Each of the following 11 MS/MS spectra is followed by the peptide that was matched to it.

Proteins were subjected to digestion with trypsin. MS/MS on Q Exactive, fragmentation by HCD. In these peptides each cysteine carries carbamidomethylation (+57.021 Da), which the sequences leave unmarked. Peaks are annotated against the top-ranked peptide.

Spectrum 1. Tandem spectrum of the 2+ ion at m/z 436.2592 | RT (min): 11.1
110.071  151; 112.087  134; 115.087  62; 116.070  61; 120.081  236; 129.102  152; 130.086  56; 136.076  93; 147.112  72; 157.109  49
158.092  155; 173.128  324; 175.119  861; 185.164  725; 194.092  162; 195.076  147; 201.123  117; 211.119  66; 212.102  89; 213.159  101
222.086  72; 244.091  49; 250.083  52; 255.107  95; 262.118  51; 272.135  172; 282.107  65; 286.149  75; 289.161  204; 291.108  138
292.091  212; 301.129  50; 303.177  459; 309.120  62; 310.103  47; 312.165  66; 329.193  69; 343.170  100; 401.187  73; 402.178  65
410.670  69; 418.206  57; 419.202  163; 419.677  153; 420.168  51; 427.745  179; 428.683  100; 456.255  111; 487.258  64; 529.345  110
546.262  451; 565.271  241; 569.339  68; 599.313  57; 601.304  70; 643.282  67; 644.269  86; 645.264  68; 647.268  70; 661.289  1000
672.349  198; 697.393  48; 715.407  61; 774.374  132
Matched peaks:
112.087  immonium R-NH3
157.109  y1-H2O+
158.092  y1-NH3+
175.119  y1+
211.119  b2-NH3+
286.149  y2-NH3+
303.177  y2+
343.170  b3+
427.745  prec-NH3++
456.255  b4+
529.345  y4+
569.339  b5+
697.393  b6+
715.407  y6+
Ranking:
  RADIIQR: 95%
Intensity explained: 26%; Measured neutral mass: 870.504 Da

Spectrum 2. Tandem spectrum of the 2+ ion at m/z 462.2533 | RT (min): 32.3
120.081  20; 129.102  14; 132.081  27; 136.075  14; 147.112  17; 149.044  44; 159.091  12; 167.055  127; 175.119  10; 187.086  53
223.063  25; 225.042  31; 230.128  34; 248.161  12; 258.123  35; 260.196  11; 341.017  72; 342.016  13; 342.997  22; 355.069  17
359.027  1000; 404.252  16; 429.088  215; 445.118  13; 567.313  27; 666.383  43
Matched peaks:
129.102  y1-H2O+
136.075  immonium Y
147.112  y1+
159.091  immonium W
230.128  a2+
258.123  b2+
260.196  y2+
404.252  y4+
567.313  y5+
666.383  y6+
Ranking:
  AWVYGSLK: 90%
Intensity explained: 12%; Measured neutral mass: 922.492 Da

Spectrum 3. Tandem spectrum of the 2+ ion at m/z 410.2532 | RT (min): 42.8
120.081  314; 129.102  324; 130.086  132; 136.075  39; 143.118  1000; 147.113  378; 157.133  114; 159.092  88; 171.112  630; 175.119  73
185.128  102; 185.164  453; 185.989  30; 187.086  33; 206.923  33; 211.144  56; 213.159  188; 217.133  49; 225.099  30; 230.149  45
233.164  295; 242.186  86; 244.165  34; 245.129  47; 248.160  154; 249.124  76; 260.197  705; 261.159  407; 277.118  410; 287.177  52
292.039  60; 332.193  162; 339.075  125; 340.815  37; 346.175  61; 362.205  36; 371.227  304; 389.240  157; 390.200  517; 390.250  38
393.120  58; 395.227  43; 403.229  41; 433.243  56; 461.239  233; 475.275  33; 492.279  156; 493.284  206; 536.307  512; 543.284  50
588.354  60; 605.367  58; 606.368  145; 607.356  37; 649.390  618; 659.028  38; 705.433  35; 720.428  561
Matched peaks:
120.081  immonium F
129.102  y1-H2O+
130.086  y1-NH3+
143.118  a2+
147.113  y1+
157.133  int(AL-CO)
171.112  b2+
185.128  int(AL)
233.164  int(LF-CO)
242.186  y2-H2O+
249.124  int(FE-CO)
260.197  y2+
261.159  int(LF)
277.118  int(FE)
371.227  y3-H2O+
389.240  y3+
390.200  int(LFE)
461.239  int(ALFE)
536.307  y4+
649.390  y5+
720.428  y6+
Ranking:
  VALFELK: 99%
Intensity explained: 73%; Measured neutral mass: 818.492 Da

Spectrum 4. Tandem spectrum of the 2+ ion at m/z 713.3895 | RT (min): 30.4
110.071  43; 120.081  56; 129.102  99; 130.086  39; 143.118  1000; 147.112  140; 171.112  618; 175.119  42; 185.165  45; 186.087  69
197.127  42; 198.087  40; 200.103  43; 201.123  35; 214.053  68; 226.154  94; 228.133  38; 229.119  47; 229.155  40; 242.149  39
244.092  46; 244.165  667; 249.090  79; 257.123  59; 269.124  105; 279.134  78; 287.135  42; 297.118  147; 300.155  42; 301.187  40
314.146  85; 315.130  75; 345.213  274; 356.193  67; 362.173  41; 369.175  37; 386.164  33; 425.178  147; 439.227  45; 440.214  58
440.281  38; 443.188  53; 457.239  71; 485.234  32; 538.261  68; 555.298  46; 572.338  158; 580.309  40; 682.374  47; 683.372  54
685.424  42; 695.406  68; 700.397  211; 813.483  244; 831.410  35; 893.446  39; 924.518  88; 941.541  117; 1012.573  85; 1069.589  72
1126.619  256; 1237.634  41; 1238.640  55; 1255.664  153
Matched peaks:
129.102  y1-H2O+
130.086  y1-NH3+
143.118  a2+
147.112  y1+
171.112  b2+
186.087  int(GGA)
200.103  int(AQ)
201.123  int(VE-CO)
226.154  y2-H2O+
228.133  int(NL)
229.119  int(VE)
242.149  int(QL)
244.092  int(EGG)
244.165  y2+
257.123  int(GAQ)
300.155  b3+
314.146  int(GGAQ)
315.130  int(EGGA)
345.213  y3+
356.193  int(LQN)
440.281  y4-H2O+
457.239  a6+
485.234  b6+
555.298  y11-NH3++
572.338  y5+
683.372  y6-NH3+
700.397  y6+
813.483  y7+
924.518  y8-NH3+
941.541  y8+
1012.573  y9+
1069.589  y10+
1126.619  y11+
1238.640  y12-NH3+
1255.664  y12+
Ranking:
  AVEGGAQLQNLTPK: 99%
Intensity explained: 76%; Measured neutral mass: 1424.764 Da

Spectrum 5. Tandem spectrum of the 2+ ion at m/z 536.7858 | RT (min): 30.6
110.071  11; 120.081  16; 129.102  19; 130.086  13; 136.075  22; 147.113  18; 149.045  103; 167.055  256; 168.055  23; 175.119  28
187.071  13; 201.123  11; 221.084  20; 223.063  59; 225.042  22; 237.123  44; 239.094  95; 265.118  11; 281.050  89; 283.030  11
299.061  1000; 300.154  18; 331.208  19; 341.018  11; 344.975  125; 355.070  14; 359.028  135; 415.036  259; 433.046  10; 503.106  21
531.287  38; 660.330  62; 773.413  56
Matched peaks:
175.119  y1+
187.071  b2+
300.154  b3+
331.208  y3+
531.287  y5+
660.330  y6+
773.413  y7+
Ranking:
  ADILEAEGVR: 90%
Intensity explained: 9%; Measured neutral mass: 1071.557 Da

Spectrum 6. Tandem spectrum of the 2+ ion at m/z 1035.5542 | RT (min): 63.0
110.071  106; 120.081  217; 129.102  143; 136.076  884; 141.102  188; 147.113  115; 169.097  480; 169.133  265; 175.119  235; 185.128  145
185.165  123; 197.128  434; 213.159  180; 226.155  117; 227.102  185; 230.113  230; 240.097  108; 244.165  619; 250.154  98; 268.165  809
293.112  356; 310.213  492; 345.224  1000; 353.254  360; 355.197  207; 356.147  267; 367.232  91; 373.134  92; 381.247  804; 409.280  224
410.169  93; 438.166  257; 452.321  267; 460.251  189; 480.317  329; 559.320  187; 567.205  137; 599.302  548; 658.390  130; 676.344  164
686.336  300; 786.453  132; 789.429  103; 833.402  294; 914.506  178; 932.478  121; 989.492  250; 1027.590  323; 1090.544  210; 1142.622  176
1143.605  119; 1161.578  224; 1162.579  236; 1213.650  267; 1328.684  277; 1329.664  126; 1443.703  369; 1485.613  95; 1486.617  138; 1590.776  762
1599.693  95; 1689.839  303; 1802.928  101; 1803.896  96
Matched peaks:
120.081  immonium F
141.102  a2+
169.097  b2+
169.133  int(PV-CO)
175.119  y1+
185.165  int(VL-CO)
197.128  int(PV)
213.159  int(VL)
250.154  b3-H2O+
268.165  b3+
310.213  int(PVL)
345.224  y3+
353.254  a4+
381.247  b4+
409.280  int(PVLV)
452.321  a5+
460.251  y4+
480.317  b5+
559.320  y5+
658.390  y6+
786.453  y7+
914.506  y8+
1027.590  y9+
1142.622  y10+
1213.650  y11+
1328.684  y12+
1443.703  y13+
1590.776  y14+
1689.839  y15+
1802.928  y16+
Ranking:
  APVLVFDDADLQQVVDGIR: 90%
Intensity explained: 58%; Measured neutral mass: 2069.094 Da

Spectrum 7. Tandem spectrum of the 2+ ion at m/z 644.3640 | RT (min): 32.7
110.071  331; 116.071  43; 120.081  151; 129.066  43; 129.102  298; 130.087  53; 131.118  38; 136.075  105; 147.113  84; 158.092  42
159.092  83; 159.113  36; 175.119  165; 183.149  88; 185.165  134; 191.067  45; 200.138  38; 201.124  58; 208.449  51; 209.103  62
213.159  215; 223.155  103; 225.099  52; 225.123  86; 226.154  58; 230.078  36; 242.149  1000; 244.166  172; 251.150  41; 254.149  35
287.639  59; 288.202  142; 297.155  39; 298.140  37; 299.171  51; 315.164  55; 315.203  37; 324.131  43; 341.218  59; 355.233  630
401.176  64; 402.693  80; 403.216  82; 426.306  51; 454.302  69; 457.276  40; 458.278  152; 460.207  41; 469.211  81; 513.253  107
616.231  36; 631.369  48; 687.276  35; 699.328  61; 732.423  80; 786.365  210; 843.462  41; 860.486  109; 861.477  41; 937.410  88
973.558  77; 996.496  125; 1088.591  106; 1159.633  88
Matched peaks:
158.092  y1-NH3+
175.119  y1+
200.138  b2+
288.202  y2+
297.155  b3-H2O+
298.140  b3-NH3+
315.164  b3+
631.369  y5+
732.423  y6+
843.462  y7-NH3+
860.486  y7+
973.558  y8+
1088.591  y9+
1159.633  y10+
Ranking:
  KADLQTLTELR: 90%
Intensity explained: 16%; Measured neutral mass: 1286.713 Da

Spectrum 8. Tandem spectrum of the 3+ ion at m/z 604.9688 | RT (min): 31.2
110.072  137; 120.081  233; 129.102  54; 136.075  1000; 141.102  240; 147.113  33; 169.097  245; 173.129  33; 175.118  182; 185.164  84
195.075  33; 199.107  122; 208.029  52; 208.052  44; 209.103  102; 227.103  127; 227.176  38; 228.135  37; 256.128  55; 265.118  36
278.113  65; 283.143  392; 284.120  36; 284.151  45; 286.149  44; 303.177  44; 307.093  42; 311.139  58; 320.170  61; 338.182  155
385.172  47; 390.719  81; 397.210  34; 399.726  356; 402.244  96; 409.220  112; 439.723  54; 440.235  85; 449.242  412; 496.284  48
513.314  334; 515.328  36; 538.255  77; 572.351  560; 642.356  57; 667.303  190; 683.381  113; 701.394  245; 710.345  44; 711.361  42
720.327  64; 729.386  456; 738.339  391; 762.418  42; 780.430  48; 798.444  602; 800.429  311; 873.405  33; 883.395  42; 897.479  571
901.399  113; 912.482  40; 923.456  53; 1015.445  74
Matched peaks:
110.072  immonium H
136.075  immonium Y
173.129  a2+
175.118  y1+
199.107  int(PE-CO)
209.103  int(HA)
227.103  int(PE)
228.135  int(VQ)
278.113  int(YN)
286.149  y2-NH3+
303.177  y2+
320.170  b3-H2O+
338.182  b3+
390.719  y7-H2O++
397.210  int(PEGL)
399.726  y7++
402.244  y3+
409.220  b4+
515.328  y4+
538.255  b5+
572.351  y5+
667.303  b6+
683.381  y6-H2O+
701.394  y6+
710.345  a7+
720.327  b7-H2O+
738.339  b7+
780.430  y7-H2O+
798.444  y7+
873.405  a8+
883.395  b8-H2O+
901.399  b8+
912.482  y8+
1015.445  b9+
Ranking:
  SLHAEEAYNPEGLVQR: 99%
Intensity explained: 56%; Measured neutral mass: 1811.885 Da

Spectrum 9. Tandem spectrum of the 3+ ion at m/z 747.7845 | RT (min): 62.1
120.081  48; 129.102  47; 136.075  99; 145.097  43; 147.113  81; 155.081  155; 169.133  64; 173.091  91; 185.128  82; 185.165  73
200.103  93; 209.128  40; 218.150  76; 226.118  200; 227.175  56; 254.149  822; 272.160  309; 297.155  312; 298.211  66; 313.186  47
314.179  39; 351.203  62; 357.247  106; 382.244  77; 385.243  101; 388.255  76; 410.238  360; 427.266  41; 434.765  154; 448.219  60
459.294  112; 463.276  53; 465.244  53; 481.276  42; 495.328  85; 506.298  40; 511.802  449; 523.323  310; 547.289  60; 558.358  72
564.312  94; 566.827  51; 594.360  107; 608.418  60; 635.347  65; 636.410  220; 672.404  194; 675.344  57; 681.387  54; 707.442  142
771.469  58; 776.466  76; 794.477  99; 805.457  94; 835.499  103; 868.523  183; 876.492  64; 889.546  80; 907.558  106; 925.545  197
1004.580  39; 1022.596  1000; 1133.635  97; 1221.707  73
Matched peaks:
129.102  y1-H2O+
145.097  a2+
147.113  y1+
155.081  b2-H2O+
173.091  b2+
185.128  int(AL)
200.103  int(QA)
218.150  y2+
226.118  int(PQ)
227.175  int(LL)
254.149  b3-H2O+
272.160  b3+
297.155  int(PQA)
298.211  int(ALL)
313.186  int(QAL)
351.203  int(PGPV)
357.247  a4+
385.243  b4+
388.255  y4+
410.238  int(IPQA)
434.765  y9++
459.294  y5+
463.276  y10++
465.244  int(PGPVN)
481.276  int(PVNVA)
511.802  y11++
523.323  int(PQALL)
558.358  y6+
564.312  int(PGPVNV)
636.410  int(PQALLL)
672.404  y7+
681.387  b7+
771.469  y8+
776.466  b8-H2O+
794.477  b8+
868.523  y9+
889.546  b9-H2O+
907.558  b9+
925.545  y10+
1022.596  y11+
1133.635  y12-NH3+
Ranking:
  ATVIPQALLLAQPGPVNVAGLAK: 99%
Intensity explained: 81%; Measured neutral mass: 2240.332 Da

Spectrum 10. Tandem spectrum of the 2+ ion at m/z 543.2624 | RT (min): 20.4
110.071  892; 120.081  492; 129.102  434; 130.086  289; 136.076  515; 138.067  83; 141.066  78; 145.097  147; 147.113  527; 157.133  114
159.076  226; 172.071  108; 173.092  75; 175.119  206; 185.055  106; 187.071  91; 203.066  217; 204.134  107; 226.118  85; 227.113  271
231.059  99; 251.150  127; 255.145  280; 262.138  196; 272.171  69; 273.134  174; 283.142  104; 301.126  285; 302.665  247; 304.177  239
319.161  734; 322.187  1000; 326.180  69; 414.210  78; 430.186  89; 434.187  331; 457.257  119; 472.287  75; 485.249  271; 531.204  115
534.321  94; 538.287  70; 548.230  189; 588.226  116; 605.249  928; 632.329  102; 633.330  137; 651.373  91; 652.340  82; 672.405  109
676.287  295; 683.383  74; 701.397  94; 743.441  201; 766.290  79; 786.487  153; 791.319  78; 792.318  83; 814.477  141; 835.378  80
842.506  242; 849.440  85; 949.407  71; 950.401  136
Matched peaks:
129.102  y1-H2O+
130.086  y1-NH3+
136.076  immonium Y
145.097  a2+
147.113  y1+
173.092  b2+
538.287  y4+
651.373  y5+
849.440  y7-CH4SO+
Ranking:
  ATDM[+15.9949]IEYVK: 90%
Intensity explained: 17%; Measured neutral mass: 1084.510 Da

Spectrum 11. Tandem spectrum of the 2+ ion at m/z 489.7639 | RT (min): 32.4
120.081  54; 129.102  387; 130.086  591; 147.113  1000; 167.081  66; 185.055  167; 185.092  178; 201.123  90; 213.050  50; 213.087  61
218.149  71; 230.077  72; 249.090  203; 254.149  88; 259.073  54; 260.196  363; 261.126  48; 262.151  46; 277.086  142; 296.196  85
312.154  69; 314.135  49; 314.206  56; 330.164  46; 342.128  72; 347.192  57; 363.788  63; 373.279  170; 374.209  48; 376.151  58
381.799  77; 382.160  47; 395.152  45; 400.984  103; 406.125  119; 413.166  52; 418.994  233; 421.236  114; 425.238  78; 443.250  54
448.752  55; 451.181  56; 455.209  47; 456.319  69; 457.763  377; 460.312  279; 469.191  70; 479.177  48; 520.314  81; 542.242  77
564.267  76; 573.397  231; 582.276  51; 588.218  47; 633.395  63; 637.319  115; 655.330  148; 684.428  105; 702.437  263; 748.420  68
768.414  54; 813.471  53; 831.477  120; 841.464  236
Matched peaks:
129.102  y1-H2O+
130.086  y1-NH3+
147.113  y1+
201.123  int(LS)
213.087  b2-CH4SO+
249.090  a2+
259.073  b2-H2O+
260.196  y2+
277.086  b2+
296.196  int(LSL-H2O)
312.154  int(ELS-H2O)
314.206  int(LSL)
330.164  int(ELS)
342.128  b3-CH4SO+
373.279  y3+
406.125  b3+
443.250  int(ELSL)
455.209  b4-CH4SO+
457.763  prec-CH4SO++
460.312  y4+
542.242  b5-CH4SO+
573.397  y5+
655.330  b6-CH4SO+
684.428  y6-H2O+
702.437  y6+
768.414  b7-CH4SO+
813.471  y7-H2O+
831.477  y7+
Ranking:
  M[+15.9949]EELSLIK: 99%
Intensity explained: 65%; Measured neutral mass: 977.513 Da